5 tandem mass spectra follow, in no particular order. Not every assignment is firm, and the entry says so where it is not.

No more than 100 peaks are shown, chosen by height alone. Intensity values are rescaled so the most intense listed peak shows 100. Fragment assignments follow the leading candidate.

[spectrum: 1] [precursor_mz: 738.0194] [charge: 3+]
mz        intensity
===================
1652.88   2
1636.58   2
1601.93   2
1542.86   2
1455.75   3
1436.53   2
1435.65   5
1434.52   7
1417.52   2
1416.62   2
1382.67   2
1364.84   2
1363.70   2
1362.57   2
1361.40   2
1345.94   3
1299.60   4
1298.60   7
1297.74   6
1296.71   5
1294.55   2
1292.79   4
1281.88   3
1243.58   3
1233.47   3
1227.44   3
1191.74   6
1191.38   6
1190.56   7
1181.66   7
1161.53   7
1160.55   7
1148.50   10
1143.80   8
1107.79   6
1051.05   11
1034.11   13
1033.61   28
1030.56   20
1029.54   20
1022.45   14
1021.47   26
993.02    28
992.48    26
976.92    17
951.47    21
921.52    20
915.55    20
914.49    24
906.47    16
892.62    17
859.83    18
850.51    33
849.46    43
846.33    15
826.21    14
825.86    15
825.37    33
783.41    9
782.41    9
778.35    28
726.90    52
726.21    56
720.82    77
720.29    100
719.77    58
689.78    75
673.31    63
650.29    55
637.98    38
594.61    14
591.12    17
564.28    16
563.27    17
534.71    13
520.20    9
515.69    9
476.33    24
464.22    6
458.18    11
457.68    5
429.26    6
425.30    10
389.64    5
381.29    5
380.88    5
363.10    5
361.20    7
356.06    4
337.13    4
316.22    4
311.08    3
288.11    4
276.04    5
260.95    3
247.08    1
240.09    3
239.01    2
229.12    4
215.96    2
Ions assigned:
y(2): 276.04
y(4): 476.33
y(5): 563.27
y(6): 650.29
y(7): 778.35
y(7)^2: 389.64
y(8): 849.46
y(8)^2: 425.30
b(12): 1363.70
b(13): 1434.52
b(15)^2: 825.37
b(19)^2: 1033.61
y(4)-H2O: 458.18
b(11)-H2O^2: 637.98
b(12)-H2O^2: 673.31
b(13)-H2O: 1416.62
b(16)-H2O^2: 859.83
y(10) or y(18)^2: 1021.47
b(12) M+1: 1364.84
b(13)-H2O M+1: 1417.52
b(13) M+1: 1435.65
Likeliest peptide: VALDFEQEMQTAAQSSSIEK (confidence 90%)
Theoretical neutral mass: 2211.0365 Da | Bonds covered: 7 of 19 | Organism: Saccharomyces cerevisiae | Neutral mass: 2211.036 Da | Peptide ends: one end was not made by the enzyme

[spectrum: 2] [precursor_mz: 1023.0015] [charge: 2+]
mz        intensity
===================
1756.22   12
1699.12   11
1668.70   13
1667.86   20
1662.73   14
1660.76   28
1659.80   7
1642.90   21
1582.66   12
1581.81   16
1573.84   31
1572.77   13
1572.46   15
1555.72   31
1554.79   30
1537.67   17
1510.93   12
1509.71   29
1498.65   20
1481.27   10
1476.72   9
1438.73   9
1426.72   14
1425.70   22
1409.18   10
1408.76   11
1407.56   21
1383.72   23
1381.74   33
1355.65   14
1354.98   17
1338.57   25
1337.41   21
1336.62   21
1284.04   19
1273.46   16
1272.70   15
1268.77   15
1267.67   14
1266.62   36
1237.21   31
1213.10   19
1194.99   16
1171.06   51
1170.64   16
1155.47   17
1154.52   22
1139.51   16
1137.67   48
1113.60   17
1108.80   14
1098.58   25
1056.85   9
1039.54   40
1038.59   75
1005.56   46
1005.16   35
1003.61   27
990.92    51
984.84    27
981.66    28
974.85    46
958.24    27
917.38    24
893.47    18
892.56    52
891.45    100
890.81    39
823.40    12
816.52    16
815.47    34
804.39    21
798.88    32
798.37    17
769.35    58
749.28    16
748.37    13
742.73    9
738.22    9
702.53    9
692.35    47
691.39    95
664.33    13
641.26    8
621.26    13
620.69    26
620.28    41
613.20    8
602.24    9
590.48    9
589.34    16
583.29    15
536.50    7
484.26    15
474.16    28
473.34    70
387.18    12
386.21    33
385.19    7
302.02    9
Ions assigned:
y(3): 386.21
y(4): 473.34
y(5): 620.28
y(6): 691.39
y(7): 804.39
y(8): 891.45
y(9): 1038.59
y(10): 1137.67
y(11): 1266.62
y(12): 1381.74
y(13): 1509.71
y(15): 1667.86
b(5): 536.50
b(6): 664.33
b(10): 1154.52
b(13): 1425.70
b(14): 1572.77
b(15): 1659.80
b(12)-H2O: 1336.62
b(14)-H2O: 1554.79
y(3) M+1: 387.18
y(4) M+1: 474.16
y(6) M+1: 692.35
y(8) M+1: 892.56
y(9) M+1: 1039.54
b(10) M+1: 1155.47
y(11) M+1: 1267.67
b(13) M+1: 1426.72
b(14)-H2O M+1: 1555.72
y(15) M+1: 1668.70
Likeliest peptide: YTLSAQDEVFSLAFSPNR (confidence 99%)
Theoretical neutral mass: 2043.9902 Da | Bonds covered: 12 of 17 | Organism: Saccharomyces cerevisiae | Neutral mass: 2043.988 Da | Peptide ends: one end was not made by the enzyme

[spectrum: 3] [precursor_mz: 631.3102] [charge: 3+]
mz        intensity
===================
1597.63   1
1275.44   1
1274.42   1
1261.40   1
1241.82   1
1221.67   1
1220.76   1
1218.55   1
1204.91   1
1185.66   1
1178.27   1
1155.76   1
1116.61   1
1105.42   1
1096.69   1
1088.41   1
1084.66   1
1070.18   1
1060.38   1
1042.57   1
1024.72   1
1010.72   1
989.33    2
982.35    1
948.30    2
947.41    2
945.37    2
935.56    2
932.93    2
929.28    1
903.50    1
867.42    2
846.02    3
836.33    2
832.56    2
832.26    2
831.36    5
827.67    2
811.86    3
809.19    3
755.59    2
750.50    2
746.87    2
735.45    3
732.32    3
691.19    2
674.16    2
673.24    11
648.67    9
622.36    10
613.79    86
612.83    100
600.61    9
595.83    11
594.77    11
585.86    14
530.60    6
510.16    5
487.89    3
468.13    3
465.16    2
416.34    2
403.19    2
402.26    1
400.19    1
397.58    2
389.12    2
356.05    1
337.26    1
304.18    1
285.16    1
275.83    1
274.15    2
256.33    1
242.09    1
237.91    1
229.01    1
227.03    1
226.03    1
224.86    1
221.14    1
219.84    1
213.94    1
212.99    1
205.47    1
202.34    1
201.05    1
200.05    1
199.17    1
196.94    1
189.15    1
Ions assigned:
y(4): 510.16
y(5): 673.24
y(7): 831.36
y(13)^2: 746.87
b(10)^2: 530.60
b(13)^2: 691.19
b(9)-H2O^2: 465.16
b(12)-H2O^2: 600.61
y(5) M+1: 674.16
y(7) M+1: 832.26
Likeliest peptide: GVNEELASFISAYSEFK isolated at M+1 (confidence 80%) / something unlisted (confidence 20%)
Neutral mass: 1890.909 Da (M+1 peak)

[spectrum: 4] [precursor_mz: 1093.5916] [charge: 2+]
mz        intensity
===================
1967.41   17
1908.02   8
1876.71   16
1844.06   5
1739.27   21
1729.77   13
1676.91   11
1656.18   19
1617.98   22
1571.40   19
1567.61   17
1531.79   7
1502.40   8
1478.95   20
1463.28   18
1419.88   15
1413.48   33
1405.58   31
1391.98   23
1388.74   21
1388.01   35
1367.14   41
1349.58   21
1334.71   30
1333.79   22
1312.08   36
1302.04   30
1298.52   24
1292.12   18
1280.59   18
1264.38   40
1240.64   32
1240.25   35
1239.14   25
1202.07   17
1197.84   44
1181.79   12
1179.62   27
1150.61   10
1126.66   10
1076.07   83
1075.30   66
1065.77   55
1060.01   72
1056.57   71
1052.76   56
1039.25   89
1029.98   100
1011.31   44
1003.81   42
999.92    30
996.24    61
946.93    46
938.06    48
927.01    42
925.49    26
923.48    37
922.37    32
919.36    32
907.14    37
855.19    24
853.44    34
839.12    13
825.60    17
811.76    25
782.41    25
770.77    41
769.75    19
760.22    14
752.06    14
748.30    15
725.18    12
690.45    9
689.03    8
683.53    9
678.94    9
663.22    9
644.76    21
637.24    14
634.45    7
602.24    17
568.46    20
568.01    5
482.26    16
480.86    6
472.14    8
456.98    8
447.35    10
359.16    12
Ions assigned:
y(9): 923.48
y(13): 1333.79
b(5): 568.46
b(6): 683.53
b(7): 782.41
b(8): 853.44
b(11): 1150.61
b(14): 1419.88
b(19): 1908.02
a(8): 825.60
Likeliest peptide: DLLLLDVAPLSLGVGMQGDIF (confidence 65%) / something unlisted (confidence 35%)
Neutral mass: 2185.169 Da

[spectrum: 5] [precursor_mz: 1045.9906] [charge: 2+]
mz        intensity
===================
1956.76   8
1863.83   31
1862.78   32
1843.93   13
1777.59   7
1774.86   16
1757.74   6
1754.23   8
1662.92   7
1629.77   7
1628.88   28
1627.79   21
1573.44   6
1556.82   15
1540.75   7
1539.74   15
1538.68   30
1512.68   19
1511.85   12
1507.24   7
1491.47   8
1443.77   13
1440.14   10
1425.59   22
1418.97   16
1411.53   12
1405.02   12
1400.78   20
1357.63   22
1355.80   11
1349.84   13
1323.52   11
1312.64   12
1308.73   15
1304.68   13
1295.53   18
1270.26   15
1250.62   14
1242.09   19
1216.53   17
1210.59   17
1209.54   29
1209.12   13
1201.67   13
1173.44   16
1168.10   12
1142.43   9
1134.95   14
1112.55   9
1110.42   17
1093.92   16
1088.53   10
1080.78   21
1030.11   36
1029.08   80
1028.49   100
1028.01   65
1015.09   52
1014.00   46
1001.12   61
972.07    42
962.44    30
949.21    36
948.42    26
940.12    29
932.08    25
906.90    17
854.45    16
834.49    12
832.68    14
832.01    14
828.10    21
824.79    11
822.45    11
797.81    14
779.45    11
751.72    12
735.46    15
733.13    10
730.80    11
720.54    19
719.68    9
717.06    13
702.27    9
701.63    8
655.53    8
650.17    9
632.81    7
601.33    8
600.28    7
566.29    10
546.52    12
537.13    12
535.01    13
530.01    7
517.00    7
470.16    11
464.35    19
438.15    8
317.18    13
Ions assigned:
y(3): 317.18
y(4): 464.35
y(5): 535.01
y(7): 735.46
y(14): 1511.85
b(11): 1209.54
b(13): 1443.77
b(14): 1556.82
b(15): 1627.79
b(16): 1774.86
b(13)-H2O: 1425.59
b(14)-H2O: 1538.68
b(16)-NH3: 1757.74
b(17)-H2O: 1843.93
b(10) or y(10): 1110.42
b(11) M+1: 1210.59
Likeliest peptide: AMYTLSAQDEVFSLAFSPN (confidence 75%) / something unlisted (confidence 25%)
Neutral mass: 2089.967 Da

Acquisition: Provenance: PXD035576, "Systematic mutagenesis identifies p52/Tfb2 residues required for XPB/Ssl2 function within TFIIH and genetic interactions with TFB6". Organism(s): Saccharomyces cerevisiae. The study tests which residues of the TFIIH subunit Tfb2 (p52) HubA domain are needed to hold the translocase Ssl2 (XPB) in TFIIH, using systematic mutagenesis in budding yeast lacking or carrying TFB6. Digestion of the proteins employed trypsin. Measurements were performed with Orbitrap Eclipse as the instrument. MS2 resolution: low (0.5 m/z tolerance).